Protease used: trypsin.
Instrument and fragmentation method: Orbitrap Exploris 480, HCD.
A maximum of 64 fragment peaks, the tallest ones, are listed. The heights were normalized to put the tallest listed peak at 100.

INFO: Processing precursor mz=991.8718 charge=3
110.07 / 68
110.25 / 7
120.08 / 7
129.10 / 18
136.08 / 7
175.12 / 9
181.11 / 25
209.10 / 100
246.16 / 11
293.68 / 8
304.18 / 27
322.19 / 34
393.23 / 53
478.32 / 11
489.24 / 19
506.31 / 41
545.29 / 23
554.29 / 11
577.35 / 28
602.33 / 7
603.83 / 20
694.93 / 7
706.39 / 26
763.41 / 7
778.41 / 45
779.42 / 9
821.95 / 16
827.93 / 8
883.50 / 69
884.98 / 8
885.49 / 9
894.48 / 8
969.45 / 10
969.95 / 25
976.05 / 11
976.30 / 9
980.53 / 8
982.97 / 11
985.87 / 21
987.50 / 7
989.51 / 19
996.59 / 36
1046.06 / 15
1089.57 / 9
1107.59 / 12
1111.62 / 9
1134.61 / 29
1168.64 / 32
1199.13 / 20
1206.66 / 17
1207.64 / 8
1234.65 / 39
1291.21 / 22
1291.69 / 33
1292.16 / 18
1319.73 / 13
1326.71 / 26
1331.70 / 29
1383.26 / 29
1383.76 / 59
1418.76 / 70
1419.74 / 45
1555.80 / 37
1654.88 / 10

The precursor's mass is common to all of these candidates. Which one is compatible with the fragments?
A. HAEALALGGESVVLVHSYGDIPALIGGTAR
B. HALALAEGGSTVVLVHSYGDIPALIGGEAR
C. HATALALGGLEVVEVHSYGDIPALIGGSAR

Answer: B
A count of matched b and y ions gives 9 for A, 34 for B and 6 for C.

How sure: 0.99
Peak labels: immonium H (110.07), immonium Y (136.08), y1 (175.12), a2 (181.11), b2 (209.10), y2 (246.16), b3-18 (304.18), b3 (322.19), b4 (393.23), a5 (478.32), y5 (489.24), b5 (506.31), b12-18^2 (545.29), b12^2 (554.29), b6 (577.35), y6 (602.33), b13^2 (603.83), b7 (706.39), b8 (763.41), y15^2 (778.41), b17^2 (821.95), y16^2 (827.93), y9 (883.50), b18-18^2 (894.48), precursor-18^3 (985.87), b20^2 (989.51), y10 (996.59), b21^2 (1046.06), b12-18 (1089.57), b12 (1107.59), y11 (1111.62), y23^2 (1134.61), y12 (1168.64), y24^2 (1199.13), b13 (1206.66), y25^2 (1234.65), b27-18^2 (1291.21), b14 (1319.73), y27^2 (1326.71), y13 (1331.70), y28^2 (1383.26), y28^2 iso1 (1383.76), y29^2 (1418.76), y15 (1555.80), y16 (1654.88)